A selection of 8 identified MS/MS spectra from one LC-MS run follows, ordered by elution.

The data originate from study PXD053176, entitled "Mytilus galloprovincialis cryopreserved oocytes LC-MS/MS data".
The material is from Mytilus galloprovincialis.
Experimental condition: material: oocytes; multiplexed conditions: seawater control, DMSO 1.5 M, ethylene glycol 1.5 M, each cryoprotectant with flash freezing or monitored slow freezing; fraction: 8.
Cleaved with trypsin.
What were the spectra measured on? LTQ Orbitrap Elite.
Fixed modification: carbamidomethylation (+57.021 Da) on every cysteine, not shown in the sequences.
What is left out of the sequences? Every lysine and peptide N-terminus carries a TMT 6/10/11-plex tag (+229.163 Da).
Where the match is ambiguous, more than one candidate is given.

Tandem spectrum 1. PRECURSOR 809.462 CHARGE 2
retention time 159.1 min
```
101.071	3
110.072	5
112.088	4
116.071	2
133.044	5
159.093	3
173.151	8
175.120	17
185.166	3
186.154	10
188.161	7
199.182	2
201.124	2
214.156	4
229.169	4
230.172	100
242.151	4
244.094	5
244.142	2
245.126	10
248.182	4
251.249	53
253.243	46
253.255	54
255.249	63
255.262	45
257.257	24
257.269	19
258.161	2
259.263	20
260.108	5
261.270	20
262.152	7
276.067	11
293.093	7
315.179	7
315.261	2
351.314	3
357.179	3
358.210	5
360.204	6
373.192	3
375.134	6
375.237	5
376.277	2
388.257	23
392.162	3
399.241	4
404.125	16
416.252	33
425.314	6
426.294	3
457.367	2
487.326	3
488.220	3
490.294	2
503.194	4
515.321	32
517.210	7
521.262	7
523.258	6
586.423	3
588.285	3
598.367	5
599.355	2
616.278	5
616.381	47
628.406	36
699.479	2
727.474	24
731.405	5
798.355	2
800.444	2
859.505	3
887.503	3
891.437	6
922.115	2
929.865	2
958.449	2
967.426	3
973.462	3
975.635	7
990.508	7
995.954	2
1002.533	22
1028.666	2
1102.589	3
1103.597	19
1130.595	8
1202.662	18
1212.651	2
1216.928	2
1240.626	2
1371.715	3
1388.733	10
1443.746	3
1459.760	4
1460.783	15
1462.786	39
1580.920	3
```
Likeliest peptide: WVLVCDQLLSR (99%)
Mods: only the fixed ones | Chemical formula: C70[13C]4H121N18[15N]O19S | Calculated mass: 1616.8911 Da | Intensity explained: 45% | Taxon: Mytilus galloprovincialis | Residues the ladder does not order: none
Annotated peaks:
m/z 175.120: y1
m/z 262.152: y2
m/z 375.237: y3
m/z 616.381: y5
m/z 731.405: y6
m/z 891.437: y7
m/z 990.508: y8
m/z 1103.597: y9
m/z 1202.662: y10
m/z 416.252: b1
m/z 515.321: b2
m/z 628.406: b3
m/z 727.474: b4
m/z 887.503: b5
m/z 1002.533: b6
m/z 1130.595: b7
m/z 244.142: y2-H2O
m/z 245.126: y2-NH3
m/z 358.210: y3-NH3
m/z 598.367: y5-H2O
m/z 599.355: y5-NH3
m/z 388.257: a1
m/z 487.326: a2
m/z 699.479: a4
m/z 859.505: a5
m/z 800.444: precursor-H2O(2+)
m/z 357.179: int. DQL
m/z 373.192: int. LVC
m/z 375.134: int. VCD
m/z 404.125: int. CDQ
m/z 488.220: int. LVCD
m/z 503.194: int. VCDQ
m/z 517.210: int. CDQL
m/z 101.071: immonium Q
m/z 112.088: immonium R-NH3
m/z 133.044: immonium C(cam)
m/z 159.093: immonium W
m/z 230.172: whole tag

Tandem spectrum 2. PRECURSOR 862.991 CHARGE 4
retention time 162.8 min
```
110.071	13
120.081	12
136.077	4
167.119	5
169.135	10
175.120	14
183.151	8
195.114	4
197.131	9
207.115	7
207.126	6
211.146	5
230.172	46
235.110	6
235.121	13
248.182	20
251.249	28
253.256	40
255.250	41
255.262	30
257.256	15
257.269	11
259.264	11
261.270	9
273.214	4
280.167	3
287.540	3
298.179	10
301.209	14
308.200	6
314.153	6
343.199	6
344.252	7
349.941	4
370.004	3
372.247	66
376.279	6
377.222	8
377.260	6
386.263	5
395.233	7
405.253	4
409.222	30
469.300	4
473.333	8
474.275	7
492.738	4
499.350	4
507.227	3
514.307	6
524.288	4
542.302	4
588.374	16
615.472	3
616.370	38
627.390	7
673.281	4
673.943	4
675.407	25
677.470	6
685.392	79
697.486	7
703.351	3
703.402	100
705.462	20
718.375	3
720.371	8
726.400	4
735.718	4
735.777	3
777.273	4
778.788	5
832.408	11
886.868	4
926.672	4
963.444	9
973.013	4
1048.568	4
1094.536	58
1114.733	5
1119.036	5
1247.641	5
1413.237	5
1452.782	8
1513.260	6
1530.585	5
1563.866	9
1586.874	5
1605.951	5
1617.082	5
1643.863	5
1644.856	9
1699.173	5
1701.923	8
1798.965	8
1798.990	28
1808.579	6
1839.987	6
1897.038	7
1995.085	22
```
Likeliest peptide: AAPFSPPPISFIPVPHLKPNYPVDAYR (99%)
Mods: only the fixed ones | Chemical formula: C161[13C]8H252N36[15N]2O39 | Calculated mass: 3447.9113 Da | Intensity explained: 59% | Taxon: Mytilus galloprovincialis | Residues the ladder does not order: P6-V14, H16-L17, P19-Y21, P22-D24, A25-Y26
Annotated peaks:
m/z 175.120: y1
m/z 409.222: y3
m/z 720.371: y6
m/z 1094.536: y9
m/z 726.400: y10(2+)
m/z 1701.923: y12
m/z 1798.990: y13
m/z 301.209: b1
m/z 372.247: b2
m/z 469.300: b3
m/z 616.370: b4
m/z 703.402: b5
m/z 507.227: y4-NH3
m/z 703.351: y6-NH3
m/z 685.392: b5-H2O
m/z 273.214: a1
m/z 344.252: a2
m/z 588.374: a4
m/z 675.407: a5
m/z 167.119: int. PP-CO
m/z 169.135: int. PV-CO
m/z 183.151: int. PI-CO
m/z 195.114: int. PP
m/z 197.131: int. PV
m/z 207.115: int. FS-CO
m/z 207.126: int. PH-CO
m/z 211.146: int. PI
m/z 235.110: int. FS
m/z 235.121: int. PH
m/z 280.167: int. PIS-H2O
m/z 298.179: int. PIS
m/z 308.200: int. PPI
m/z 395.233: int. PPIS
m/z 405.253: int. PPPI
m/z 542.302: int. PPISF
m/z 705.462: int. PHLK
m/z 110.071: immonium H
m/z 120.081: immonium F
m/z 136.077: immonium Y
m/z 230.172: whole tag

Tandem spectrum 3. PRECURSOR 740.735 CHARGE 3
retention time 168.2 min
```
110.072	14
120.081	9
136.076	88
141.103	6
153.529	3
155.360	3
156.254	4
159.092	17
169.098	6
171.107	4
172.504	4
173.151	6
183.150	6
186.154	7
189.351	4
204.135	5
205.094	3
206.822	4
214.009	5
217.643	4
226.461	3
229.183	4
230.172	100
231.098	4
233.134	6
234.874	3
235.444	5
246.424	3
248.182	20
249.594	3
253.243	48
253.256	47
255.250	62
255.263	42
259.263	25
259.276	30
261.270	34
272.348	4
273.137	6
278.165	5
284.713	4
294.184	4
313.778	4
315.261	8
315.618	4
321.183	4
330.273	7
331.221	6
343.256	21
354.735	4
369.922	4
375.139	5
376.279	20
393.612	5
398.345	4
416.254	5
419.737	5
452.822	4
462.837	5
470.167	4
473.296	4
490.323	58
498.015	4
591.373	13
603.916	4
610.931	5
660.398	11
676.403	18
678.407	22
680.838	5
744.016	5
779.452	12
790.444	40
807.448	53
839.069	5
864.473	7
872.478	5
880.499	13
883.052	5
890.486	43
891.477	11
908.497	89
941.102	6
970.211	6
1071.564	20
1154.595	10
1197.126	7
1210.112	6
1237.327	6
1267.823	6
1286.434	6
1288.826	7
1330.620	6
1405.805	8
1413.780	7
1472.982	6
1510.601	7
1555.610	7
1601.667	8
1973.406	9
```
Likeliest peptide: LFTSETYM[Oxidation]LVNWNK (99%)
Mods: oxidation on M8 | Chemical formula: C97[13C]8H160N20[15N]2O28S | Calculated mass: 2219.1702 Da | Intensity explained: 50% | Taxon: Mytilus galloprovincialis | Residues the ladder does not order: M8-V10, W12-N13
Annotated peaks:
m/z 376.279: y1
m/z 676.403: y3
m/z 790.444: y4
m/z 343.256: b1
m/z 490.323: b2
m/z 591.373: b3
m/z 678.407: b4
m/z 807.448: b5
m/z 908.497: b6
m/z 1071.564: b7
m/z 473.296: y2-NH3
m/z 872.478: y5-NH3
m/z 660.398: b4-H2O
m/z 890.486: b6-H2O
m/z 1154.595: b8-CH4SO
m/z 315.261: a1
m/z 779.452: a5
m/z 880.499: a6
m/z 231.098: int. ET
m/z 120.081: immonium F
m/z 136.076: immonium Y
m/z 159.092: immonium W
m/z 230.172: whole tag

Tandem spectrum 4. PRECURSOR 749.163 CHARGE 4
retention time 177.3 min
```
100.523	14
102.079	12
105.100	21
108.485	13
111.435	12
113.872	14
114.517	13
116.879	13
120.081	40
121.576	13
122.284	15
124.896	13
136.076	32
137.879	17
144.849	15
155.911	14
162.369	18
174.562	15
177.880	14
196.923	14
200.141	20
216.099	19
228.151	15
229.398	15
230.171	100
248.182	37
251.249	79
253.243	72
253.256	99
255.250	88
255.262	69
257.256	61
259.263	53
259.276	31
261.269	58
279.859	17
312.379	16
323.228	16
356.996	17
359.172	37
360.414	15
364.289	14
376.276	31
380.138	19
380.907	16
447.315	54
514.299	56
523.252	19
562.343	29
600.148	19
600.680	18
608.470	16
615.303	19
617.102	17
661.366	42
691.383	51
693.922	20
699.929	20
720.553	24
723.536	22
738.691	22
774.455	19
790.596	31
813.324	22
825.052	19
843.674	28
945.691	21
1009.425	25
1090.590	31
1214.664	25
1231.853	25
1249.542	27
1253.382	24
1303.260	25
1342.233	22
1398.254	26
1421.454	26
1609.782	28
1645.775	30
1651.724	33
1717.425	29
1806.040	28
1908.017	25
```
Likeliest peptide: HFFITTNPFNILATSQQLEDAK (90%)
Mods: only the fixed ones | Chemical formula: C132[13C]8H215N31[15N]2O39 | Calculated mass: 2992.6064 Da | Intensity explained: 19% | Taxon: Mytilus galloprovincialis | Residues the ladder does not order: H1-F2, T5-N7, P8-L18
Annotated peaks:
m/z 376.276: y1
m/z 447.315: y2
m/z 562.343: y3
m/z 691.383: y4
m/z 514.299: b2
m/z 661.366: b3
m/z 774.455: b4
m/z 1090.590: b7
m/z 120.081: immonium F
m/z 230.171: whole tag

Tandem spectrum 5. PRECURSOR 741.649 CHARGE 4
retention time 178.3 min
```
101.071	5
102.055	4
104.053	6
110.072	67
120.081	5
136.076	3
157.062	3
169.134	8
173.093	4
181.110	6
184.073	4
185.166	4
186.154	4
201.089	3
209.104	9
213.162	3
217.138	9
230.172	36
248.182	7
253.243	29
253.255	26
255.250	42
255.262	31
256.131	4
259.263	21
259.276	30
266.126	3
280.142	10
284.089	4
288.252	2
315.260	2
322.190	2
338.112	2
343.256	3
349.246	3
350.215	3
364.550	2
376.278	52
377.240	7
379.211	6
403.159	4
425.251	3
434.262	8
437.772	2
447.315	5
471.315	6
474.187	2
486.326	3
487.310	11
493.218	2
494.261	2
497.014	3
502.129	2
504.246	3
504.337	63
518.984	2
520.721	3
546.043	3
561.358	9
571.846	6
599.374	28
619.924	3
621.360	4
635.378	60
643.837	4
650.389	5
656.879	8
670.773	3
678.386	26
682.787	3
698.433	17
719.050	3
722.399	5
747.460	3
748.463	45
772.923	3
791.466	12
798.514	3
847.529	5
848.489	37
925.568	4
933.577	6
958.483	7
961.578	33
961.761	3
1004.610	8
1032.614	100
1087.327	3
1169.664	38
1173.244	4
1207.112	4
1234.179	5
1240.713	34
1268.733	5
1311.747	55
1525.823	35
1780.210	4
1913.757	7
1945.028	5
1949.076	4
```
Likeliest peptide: FGPFIGLAHAAMTAEGDNSVLMQK (99%)
Mods: only the fixed ones | Chemical formula: C127[13C]8H213N31[15N]2O37S2 | Calculated mass: 2962.5451 Da | Intensity explained: 65% | Taxon: Mytilus galloprovincialis | Residues the ladder does not order: P3-F4, M12-D17, N18-S19
Annotated peaks:
m/z 376.278: y1
m/z 504.337: y2
m/z 635.378: y3
m/z 748.463: y4
m/z 847.529: y5
m/z 377.240: b1
m/z 434.262: b2
m/z 678.386: b4
m/z 791.466: b5
m/z 848.489: b6
m/z 961.578: b7
m/z 1032.614: b8
m/z 1169.664: b9
m/z 1240.713: b10
m/z 1311.747: b11
m/z 958.483: b17(2+)
m/z 486.326: y2-H2O
m/z 487.310: y2-NH3
m/z 1525.823: b13-H2O
m/z 349.246: a1
m/z 650.389: a4
m/z 933.577: a7
m/z 173.093: int. TA
m/z 181.110: int. AH-CO
m/z 185.166: int. VL-CO
m/z 201.089: int. AE
m/z 209.104: int. AH
m/z 213.162: int. VL
m/z 280.142: int. AHA
m/z 322.190: int. LAH
m/z 379.211: int. GLAH
m/z 101.071: immonium Q
m/z 102.055: immonium E
m/z 104.053: immonium M
m/z 110.072: immonium H
m/z 120.081: immonium F
m/z 230.172: whole tag

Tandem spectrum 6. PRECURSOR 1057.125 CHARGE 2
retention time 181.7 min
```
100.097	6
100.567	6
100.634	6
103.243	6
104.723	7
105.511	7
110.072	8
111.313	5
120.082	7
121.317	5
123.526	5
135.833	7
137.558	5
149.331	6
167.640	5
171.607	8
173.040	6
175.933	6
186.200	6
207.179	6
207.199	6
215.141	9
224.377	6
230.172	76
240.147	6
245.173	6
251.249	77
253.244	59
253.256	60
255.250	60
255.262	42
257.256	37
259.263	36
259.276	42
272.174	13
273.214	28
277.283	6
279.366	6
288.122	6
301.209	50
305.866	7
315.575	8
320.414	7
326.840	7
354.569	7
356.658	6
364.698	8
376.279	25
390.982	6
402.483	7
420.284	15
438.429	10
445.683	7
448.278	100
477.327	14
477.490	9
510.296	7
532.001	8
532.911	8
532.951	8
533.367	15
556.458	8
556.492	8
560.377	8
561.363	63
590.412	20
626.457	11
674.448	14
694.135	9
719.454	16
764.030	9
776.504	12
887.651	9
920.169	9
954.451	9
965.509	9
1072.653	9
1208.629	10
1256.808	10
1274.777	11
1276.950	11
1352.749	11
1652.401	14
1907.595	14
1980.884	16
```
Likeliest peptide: AFIITINSFGTELTK (99%)
Mods: only the fixed ones | Chemical formula: C93[13C]8H163N19[15N]2O27 | Calculated mass: 2112.2236 Da | Intensity explained: 33% | Taxon: Mytilus galloprovincialis | Residues the ladder does not order: T5-T11
Annotated peaks:
m/z 376.279: y1
m/z 477.327: y2
m/z 590.412: y3
m/z 719.454: y4
m/z 301.209: b1
m/z 448.278: b2
m/z 561.363: b3
m/z 674.448: b4
m/z 273.214: a1
m/z 420.284: a2
m/z 533.367: a3
m/z 288.122: int. GTE
m/z 120.082: immonium F
m/z 230.172: whole tag

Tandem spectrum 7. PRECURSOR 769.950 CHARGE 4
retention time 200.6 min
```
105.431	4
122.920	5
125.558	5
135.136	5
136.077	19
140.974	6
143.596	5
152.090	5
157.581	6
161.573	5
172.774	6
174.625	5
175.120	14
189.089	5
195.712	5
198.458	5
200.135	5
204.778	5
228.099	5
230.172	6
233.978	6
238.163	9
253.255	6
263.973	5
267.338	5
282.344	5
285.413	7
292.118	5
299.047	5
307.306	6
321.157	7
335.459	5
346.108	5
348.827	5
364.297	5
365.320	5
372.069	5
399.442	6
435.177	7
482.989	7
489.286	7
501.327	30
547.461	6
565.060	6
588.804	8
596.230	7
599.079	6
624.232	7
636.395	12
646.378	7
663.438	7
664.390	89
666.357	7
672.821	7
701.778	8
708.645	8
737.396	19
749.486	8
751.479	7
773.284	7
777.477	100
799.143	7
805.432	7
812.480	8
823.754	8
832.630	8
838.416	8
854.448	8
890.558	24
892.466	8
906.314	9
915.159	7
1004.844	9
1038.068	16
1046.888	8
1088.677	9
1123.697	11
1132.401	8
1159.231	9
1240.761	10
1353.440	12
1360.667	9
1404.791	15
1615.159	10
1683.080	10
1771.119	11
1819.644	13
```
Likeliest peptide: IASYLLIAGTSPTRPTLELIAQSLYR (90%)
Mods: only the fixed ones | Chemical formula: C138[13C]4H235N34[15N]O40 | Calculated mass: 3075.7535 Da | Intensity explained: 38% | Taxon: Mytilus galloprovincialis | Residues the ladder does not order: I1-S3, I7-I20, Q22-Y25
Annotated peaks:
m/z 175.120: y1
m/z 666.357: y5
m/z 737.396: y6
m/z 501.327: b3
m/z 664.390: b4
m/z 777.477: b5
m/z 890.558: b6
m/z 321.157: y2-NH3
m/z 646.378: b4-H2O
m/z 636.395: a4
m/z 136.077: immonium Y
m/z 230.172: whole tag

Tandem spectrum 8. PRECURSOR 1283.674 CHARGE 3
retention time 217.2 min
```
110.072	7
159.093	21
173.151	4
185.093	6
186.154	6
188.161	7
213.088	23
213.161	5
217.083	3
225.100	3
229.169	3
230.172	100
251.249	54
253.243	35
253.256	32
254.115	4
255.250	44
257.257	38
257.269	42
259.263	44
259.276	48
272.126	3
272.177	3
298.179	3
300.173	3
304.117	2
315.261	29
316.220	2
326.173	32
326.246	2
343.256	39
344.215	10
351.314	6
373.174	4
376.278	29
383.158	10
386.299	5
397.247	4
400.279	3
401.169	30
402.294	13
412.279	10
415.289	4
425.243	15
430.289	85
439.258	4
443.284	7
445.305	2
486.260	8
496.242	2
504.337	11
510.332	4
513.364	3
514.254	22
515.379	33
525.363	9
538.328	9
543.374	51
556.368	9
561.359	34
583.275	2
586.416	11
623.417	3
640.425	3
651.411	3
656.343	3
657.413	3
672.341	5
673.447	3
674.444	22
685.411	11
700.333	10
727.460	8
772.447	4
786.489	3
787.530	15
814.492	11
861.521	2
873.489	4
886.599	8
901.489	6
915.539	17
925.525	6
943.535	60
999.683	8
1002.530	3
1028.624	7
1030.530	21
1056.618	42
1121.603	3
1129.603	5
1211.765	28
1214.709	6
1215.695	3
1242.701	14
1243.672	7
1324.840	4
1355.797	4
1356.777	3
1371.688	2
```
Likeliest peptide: NVLESEEVNQVGSYVWSHLTNLMETSSPLK (90%)
Mods: only the fixed ones | Chemical formula: C164[13C]8H272N40[15N]2O55S | Calculated mass: 3847.9708 Da | Intensity explained: 18% | Residues the ladder does not order: N9-L22, M23-E24, T25-S26, P28-L29
Annotated peaks:
m/z 376.278: y1
m/z 586.416: y3
m/z 673.447: y4
m/z 861.521: y6
m/z 1121.603: y8
m/z 344.215: b1
m/z 443.284: b2
m/z 556.368: b3
m/z 685.411: b4
m/z 772.447: b5
m/z 901.489: b6
m/z 1030.530: b7
m/z 1129.603: b8
m/z 316.220: a1
m/z 415.289: a2
m/z 657.413: a4
m/z 873.489: a6
m/z 1002.530: a7
m/z 110.072: immonium H
m/z 159.093: immonium W
m/z 230.172: whole tag